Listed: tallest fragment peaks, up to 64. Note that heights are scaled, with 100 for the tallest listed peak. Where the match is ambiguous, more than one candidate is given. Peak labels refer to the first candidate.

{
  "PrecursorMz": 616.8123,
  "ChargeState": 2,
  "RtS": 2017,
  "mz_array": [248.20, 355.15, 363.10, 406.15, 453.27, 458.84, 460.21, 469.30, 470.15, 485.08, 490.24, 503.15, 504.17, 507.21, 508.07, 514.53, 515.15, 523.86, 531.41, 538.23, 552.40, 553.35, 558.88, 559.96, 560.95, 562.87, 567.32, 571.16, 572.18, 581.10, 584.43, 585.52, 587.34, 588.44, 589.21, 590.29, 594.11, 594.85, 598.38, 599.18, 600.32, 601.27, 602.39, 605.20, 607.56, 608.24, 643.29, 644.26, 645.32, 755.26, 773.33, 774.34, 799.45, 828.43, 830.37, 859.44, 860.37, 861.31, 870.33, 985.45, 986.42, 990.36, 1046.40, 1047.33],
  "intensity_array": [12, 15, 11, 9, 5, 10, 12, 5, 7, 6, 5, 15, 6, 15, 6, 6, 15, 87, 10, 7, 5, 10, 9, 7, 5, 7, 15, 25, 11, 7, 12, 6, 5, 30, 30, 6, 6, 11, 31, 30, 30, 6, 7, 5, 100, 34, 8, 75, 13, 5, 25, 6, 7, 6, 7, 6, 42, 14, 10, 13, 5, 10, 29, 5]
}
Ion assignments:
  248.20 y2
  355.15 b3-H2O
  363.10 y3
  460.21 b4
  523.86 y9++
  567.32 y10++
  571.16 b5-H2O
  572.18 b5-H2O isotope
  607.56 p-H2O++
  644.26 y6
  645.32 y6 isotope
  755.26 y7-H2O
  773.33 y7
  774.34 y7 isotope
  799.45 b7
  860.37 y8
  861.31 y8 isotope
  870.33 b8
  985.45 b9
  986.42 b9 isotope
  1046.40 y9
  1047.33 y9 isotope
Top hit: VSWSEPLAN[Deamidated]TK (prob. 0.99)
Precursor mass error: +1.3 ppm
Matched intensity: 54%
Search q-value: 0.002
Measured neutral mass: 1231.610 Da
Stretches of unproven order: P6-L7, T10-K11

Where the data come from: Experimental condition: run type: standard; material: synthetic tryptic peptide pool. Note that the data were acquired on Orbitrap Fusion ETD with CID fragmentation. MS2 resolution: low (0.5 m/z tolerance). These are synthetic peptides, not a digest.